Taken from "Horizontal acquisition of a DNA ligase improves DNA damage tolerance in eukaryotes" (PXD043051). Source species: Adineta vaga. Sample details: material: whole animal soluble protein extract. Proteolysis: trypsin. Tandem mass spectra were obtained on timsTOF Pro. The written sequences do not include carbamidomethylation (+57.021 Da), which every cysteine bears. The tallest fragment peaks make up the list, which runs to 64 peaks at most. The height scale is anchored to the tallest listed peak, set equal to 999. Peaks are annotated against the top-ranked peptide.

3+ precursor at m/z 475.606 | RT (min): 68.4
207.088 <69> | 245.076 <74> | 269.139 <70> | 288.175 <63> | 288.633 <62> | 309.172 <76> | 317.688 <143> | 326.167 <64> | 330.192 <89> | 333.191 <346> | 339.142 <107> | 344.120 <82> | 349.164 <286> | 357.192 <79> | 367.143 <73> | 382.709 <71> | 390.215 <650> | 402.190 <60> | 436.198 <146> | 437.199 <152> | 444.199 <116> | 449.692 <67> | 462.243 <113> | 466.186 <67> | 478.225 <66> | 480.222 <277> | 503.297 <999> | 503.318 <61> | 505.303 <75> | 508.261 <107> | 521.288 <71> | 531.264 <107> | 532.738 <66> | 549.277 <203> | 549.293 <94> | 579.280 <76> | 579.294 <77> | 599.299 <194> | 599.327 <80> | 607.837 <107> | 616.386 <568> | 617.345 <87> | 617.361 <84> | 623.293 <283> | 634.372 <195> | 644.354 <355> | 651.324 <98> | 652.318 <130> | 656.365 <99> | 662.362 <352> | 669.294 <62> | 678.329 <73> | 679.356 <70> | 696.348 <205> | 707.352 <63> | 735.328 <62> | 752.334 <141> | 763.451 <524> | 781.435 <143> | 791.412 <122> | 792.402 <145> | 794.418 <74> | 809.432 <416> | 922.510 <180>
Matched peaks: 333.19 [y2+], 390.22 [y3+], 503.30 [y4+], 616.39 [y5+], 763.45 [y6+], 607.84 [y10++], 656.37 [y11++], 462.24 [b4+], 549.28 [b5+], 662.36 [b6+], 809.43 [b7+], 922.51 [b8+], 599.33 [y10-NH3++], 330.19 [b3-H2O+], 531.26 [b5-H2O+], 644.35 [b6-H2O+], 791.41 [b7-H2O+], 792.40 [b7-NH3+], 781.44 [a7+], 339.14 [HNS internal], 349.16 [PHN internal], 357.19 [LGW internal], 696.35 [PHNSLF internal]
Peptide matches:
#1 LPHNSLFILGWK [almost certain, 99%]
Modified residues: none
Formula: C70H105N17O15
Calculated monoisotopic mass: 1423.7976 Da
Bonds covered: 9 of 11
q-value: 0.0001
Observed mass: 1423.796 Da
Residues whose order the peaks leave open: H3-N4, W11-K12